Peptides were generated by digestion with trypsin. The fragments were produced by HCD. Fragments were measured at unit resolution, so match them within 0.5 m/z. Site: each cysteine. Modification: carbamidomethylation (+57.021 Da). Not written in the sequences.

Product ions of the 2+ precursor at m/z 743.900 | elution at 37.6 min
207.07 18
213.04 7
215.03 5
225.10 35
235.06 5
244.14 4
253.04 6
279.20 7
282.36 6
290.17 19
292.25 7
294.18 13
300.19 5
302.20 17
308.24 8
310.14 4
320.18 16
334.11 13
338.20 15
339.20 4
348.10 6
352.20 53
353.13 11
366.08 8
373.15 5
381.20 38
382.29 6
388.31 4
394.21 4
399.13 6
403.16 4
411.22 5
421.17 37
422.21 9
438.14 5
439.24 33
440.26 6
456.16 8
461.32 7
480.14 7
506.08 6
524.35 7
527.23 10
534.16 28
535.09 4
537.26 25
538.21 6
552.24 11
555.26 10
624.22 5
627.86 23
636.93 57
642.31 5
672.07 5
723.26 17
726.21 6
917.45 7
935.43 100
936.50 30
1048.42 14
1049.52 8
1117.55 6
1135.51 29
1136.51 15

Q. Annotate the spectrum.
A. 935.43 is y9 | 636.93 is y12 2+ | 352.20 is b3 | 381.20 is y3 | 421.17 is b4-H2O | 439.24 is b4 | 936.50 is y9 isotope | 1135.51 is y11 | 534.16 is b5-H2O | 537.26 is y5 | 627.86 is y12-H2O 2+ | 723.26 is y7 | 1136.51 is y11 isotope | 1048.42 is y10 | 294.18 is y2 | 334.11 is b3-H2O | 353.13 is b3 isotope | 552.24 is b5 | 422.21 is b4-H2O isotope | 1049.52 is y10 isotope | 480.14 is y4 | 917.45 is y9-H2O | 524.35 is a5 | 538.21 is y5 isotope | 382.29 is y3 isotope | 440.26 is b4 isotope | 1117.55 is y11-H2O | 411.22 is a4 | 215.03 is b2 | 535.09 is b5-H2O isotope

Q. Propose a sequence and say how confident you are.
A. TIHSIPDSVGVSFK (99%)

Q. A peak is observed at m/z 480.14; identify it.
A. At m/z 480.14: y4, corresponding to the last 4 residues (VSFK), charge 1+.

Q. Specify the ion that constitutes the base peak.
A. m/z 935.43 is identified as y9, representing the last 9 residues (PDSVGVSFK), charge 1+.

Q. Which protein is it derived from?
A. Ribonuclease J2 (rnjB, O31760), residues 140 to 153.